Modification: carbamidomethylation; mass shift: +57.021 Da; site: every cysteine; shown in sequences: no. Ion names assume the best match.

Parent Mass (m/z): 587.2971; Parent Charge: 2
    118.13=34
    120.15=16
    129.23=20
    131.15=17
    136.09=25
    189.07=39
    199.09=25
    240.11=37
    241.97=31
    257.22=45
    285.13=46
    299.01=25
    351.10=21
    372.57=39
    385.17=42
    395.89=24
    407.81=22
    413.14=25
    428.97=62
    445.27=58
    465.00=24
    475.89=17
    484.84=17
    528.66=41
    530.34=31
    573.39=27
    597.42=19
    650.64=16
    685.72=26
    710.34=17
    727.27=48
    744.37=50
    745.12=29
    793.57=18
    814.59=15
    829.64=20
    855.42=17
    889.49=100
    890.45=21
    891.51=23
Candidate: not identified
Neutral mass: 1172.580 Da

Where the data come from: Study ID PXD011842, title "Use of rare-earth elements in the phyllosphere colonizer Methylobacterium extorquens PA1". Species of origin: Methylorubrum extorquens PA1. Sample conditions: strain: PA1; material: bacterial cells. For digestion, trypsin was used. How were the spectra acquired? On Orbitrap Fusion, using HCD. MS2 resolution: low (0.5 m/z tolerance).